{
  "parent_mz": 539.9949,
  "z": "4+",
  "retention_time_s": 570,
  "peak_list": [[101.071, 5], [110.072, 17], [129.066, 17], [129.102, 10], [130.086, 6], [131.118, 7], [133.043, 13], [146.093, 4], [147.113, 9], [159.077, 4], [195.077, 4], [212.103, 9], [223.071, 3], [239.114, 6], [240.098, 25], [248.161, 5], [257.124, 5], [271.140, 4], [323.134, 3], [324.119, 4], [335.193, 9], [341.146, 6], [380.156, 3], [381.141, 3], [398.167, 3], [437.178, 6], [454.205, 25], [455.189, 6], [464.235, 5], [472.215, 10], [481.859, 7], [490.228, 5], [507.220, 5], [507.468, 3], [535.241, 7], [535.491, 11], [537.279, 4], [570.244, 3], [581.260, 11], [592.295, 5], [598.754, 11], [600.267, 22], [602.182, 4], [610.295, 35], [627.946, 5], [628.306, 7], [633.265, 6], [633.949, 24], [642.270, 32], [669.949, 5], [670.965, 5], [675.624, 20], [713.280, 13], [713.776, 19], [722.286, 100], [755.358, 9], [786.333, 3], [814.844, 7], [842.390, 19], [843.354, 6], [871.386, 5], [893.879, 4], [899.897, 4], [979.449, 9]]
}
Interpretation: (ac)-GSSAKIKC(cam)SGC(cam)HSYQESTK (prob. 90%)
Mods: acetylation on the N-terminus, carbamidomethylation on C8 and carbamidomethylation on C11
Elemental formula: C87H141N27O33S2
Precursor mass error: -5.6 ppm
Protein's organism: Homo sapiens
Order taken from the database: G1-I6
Marked peaks:
mz,ion
101.071,Imm-Q
110.072,Imm-H
129.102,y1-H2O
130.086,y1-NH3
133.043,Imm-C(cam)
147.113,y1
159.077,a2
248.161,y2
335.193,y3
464.235,y4
481.859,y12+++
490.228,y8++
535.491,parent-H2O++++
570.244,y9++
581.260,b11-NH3++
592.295,y5
598.754,y10++
633.265,y11-H2O++
642.270,y11++
670.965,b18+++
713.280,y12-H2O++
713.776,y12-NH3++
722.286,y12++
755.358,y6
786.333,y13++
842.390,y7
979.449,y8

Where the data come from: The origin of the sample is Homo sapiens. Experimental condition: strain: U2OS; material: cells; method: Q Exactive HF. The experiment used HCD for fragmentation.